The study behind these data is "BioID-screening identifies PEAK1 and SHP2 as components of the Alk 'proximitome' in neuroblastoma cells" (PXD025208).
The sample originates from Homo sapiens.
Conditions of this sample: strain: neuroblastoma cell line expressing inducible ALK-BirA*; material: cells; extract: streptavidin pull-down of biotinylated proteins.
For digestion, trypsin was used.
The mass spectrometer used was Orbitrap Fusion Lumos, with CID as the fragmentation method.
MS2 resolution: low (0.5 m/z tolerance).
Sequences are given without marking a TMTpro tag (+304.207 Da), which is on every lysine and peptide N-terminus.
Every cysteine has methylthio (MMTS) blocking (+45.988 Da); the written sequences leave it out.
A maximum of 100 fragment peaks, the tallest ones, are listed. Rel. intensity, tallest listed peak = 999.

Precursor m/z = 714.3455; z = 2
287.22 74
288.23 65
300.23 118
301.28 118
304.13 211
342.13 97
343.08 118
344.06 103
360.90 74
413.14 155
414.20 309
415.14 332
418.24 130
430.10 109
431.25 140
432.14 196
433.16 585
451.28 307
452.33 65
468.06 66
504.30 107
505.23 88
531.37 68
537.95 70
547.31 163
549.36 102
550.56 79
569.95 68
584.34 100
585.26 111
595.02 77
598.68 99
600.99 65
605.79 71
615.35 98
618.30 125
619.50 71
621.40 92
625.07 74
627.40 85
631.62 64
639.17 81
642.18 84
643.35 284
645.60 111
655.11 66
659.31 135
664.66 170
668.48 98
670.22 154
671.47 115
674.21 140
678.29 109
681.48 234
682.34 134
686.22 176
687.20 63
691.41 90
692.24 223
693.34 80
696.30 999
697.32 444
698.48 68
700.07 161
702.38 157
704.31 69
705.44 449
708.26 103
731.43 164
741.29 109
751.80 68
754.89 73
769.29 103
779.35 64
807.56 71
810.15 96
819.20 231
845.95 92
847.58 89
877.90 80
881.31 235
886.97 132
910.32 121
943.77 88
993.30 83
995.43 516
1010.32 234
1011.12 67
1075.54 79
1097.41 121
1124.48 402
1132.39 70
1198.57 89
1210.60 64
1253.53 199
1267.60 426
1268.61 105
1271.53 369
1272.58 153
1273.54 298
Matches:
  IEALCDEER: near certain
Mods: only the fixed ones | Monoisotopic mass: 1426.6757 Da | Mass error: +0.5 ppm | Organism: Homo sapiens | Residues the ladder does not order: C5-D6
Marked peaks:
y_2	304.13
y_3-H2O	415.14
b_1	418.24
y_3	433.16
b_2	547.31
b_3	618.30
prec-H2O^2	705.44
b_4	731.43
y_6	810.15
y_7	881.31
y_8-NH3	993.30
b_6	995.43
y_8	1010.32
b_7	1124.48
b_8	1253.53